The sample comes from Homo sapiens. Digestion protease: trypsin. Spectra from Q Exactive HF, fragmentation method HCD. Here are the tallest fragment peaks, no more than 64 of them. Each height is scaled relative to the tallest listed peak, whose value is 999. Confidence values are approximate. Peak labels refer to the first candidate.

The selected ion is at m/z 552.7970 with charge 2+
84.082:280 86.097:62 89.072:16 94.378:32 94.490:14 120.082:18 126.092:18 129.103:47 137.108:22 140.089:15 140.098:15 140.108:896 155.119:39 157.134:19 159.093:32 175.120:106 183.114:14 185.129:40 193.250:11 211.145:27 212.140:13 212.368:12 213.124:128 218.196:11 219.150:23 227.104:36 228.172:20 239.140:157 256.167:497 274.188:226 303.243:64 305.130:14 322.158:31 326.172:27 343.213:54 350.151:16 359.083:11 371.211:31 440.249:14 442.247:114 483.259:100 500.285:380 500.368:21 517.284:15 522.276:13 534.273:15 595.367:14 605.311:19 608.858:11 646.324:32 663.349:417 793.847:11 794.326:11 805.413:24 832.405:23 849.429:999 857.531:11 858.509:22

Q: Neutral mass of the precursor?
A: Take the m/z, subtract 1.00728, multiply what remains by 2, and you get 1103.579 Da.

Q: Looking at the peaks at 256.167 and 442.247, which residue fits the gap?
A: Measured gap 186.080 versus residue mass 186.079: a match to tryptophan (W).

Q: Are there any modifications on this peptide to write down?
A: Yes. The peptide carries the following: propionylation on K2.

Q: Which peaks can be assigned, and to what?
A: {"849.429": "y6", "256.167": "b2", "663.349": "y5", "500.285": "y4", "274.188": "y2", "239.140": "b2-17", "442.247": "b3", "175.120": "y1", "483.259": "y4-17", "343.213": "internal K(+56.03)W-28", "227.104": "internal PE", "159.093": "immonium W", "646.324": "y5-17", "322.158": "internal WY-28", "371.211": "internal K(+56.03)W", "326.172": "internal PEV", "832.405": "y6-17", "228.172": "a2", "605.311": "b4", "350.151": "internal WY", "534.273": "internal K(+56.03)WY", "517.284": "y7^2"}

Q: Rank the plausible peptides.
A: AK(+56.03)WYPEVR
Posterior probability: 90%

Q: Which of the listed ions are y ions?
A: y1, y2, y4, y5, y6 and y7.